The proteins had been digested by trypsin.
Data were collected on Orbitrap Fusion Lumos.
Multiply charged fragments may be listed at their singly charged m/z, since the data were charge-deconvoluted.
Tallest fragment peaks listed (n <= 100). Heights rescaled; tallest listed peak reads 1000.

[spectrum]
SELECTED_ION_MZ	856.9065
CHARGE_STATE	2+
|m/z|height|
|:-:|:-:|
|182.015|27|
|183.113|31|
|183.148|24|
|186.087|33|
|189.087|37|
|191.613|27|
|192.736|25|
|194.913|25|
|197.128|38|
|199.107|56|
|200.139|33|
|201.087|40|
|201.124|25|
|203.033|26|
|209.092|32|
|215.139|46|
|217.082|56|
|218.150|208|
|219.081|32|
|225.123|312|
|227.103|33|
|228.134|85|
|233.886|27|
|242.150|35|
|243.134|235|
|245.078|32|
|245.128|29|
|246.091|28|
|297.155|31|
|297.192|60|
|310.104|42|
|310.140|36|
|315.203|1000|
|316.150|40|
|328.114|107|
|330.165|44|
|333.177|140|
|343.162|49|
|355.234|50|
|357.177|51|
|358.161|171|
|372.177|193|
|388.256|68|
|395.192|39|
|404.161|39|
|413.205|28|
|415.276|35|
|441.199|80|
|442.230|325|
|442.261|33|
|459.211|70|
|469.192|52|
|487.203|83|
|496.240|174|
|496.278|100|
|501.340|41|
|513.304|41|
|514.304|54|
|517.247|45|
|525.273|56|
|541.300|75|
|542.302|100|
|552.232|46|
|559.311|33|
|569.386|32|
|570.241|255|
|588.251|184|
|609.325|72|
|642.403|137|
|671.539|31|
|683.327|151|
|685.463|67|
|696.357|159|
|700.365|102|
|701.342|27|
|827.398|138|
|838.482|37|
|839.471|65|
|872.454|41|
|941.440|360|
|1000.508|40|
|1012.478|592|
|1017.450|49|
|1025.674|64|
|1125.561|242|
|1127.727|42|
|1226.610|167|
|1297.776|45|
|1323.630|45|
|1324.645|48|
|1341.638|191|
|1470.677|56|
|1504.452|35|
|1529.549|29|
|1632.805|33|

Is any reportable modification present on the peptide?
Yes, list acetylation on the N-terminus.

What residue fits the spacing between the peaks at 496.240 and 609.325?
gap=113.085; residue=leucine or isoleucine (L/I); residue mass=113.084

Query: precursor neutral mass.
Taking the proton mass 1.00728 off the m/z and then multiplying by 2 gives 1711.798 Da.

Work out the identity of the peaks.
  218.150 y2 +AK
  333.177 y3 +D
  496.240 y4 +Y
  609.325 y5 +L
  696.357 y6 +S
  827.398 y7 +M
  941.440 y8 +N
  1012.478 y9 +A
  1125.561 y10 +L
  1226.610 y11 +T
  1341.638 y12 +D
  1470.677 y13 +E
  243.134 b2 +[+42.0106]-SL
  372.177 b3 +E
  487.203 b4 +D
  588.251 b5 +T
  701.342 b6 +L
  1017.450 b9 +ANM
  200.139 y2-H2O
  201.124 y2-NH3
  316.150 y3-NH3
  1323.630 y12-H2O
  225.123 b2-H2O
  469.192 b4-H2O
  570.241 b5-H2O
  683.327 b6-H2O
  215.139 a2
  459.211 a4
  186.087 int. AN
  189.087 int. DT-CO
  217.082 int. DT
  219.081 int. MS
  245.078 int. ED
  246.091 int. NM
  330.165 int. DTL
  358.161 int. LED
  404.161 int. ANMS

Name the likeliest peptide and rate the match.
[+42.0106]-SLEDTLANMSLYDAK
Estimated confidence: very high, 99%

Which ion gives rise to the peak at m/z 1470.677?
The peak at m/z 1470.677 belongs to y13, i.e. the last 13 residues (EDTLANMSLYDAK), charge 1+.